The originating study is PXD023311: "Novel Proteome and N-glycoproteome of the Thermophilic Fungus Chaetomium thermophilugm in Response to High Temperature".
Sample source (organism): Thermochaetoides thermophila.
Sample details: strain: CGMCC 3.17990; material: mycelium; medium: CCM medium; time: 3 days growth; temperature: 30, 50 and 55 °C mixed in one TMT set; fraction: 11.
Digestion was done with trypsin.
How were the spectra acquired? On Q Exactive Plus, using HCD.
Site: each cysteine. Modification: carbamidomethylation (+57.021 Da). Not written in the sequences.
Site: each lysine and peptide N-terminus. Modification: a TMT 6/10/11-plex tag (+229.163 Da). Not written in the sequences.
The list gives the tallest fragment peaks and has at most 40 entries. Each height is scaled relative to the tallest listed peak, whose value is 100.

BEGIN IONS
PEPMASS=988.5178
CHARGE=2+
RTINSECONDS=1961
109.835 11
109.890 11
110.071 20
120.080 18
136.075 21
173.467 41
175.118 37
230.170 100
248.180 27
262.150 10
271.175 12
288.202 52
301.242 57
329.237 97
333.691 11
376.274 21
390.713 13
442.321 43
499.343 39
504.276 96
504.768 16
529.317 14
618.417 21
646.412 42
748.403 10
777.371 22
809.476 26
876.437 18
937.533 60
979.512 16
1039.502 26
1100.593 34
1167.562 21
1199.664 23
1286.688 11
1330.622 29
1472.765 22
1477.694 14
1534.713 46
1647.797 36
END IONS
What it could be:
1. VLGFYQYVSADSELR	firm, 99%
Mods: only the fixed ones; Chemical formula: C88[13C]4H139N20[15N]O27; Monoisotopic mass: 1975.0254 Da; Intensity explained: 83%; Organism: Chaetomium thermophilum; Neutral mass: 1975.021 Da
Explained peaks: y_1 (175.118), y_2 (288.202), y_4 (504.276), y_7 (777.371), y_8 (876.437), y_9 (1039.502), y_10 (1167.562), y_11 (1330.622), y_12 (1477.694), y_13 (1534.713), y_14 (1647.797), b_1 (329.237), b_2 (442.321), b_3 (499.343), b_4 (646.412), b_5 (809.476), b_6 (937.533), b_7 (1100.593), b_8 (1199.664), b_9 (1286.688), b_11 (1472.765), y_2-NH3 (271.175), a_1 (301.242), a_4 (618.417), precursor-H2O++ (979.512), imm. F (120.080), imm. Y (136.075), cleaved tag (230.170)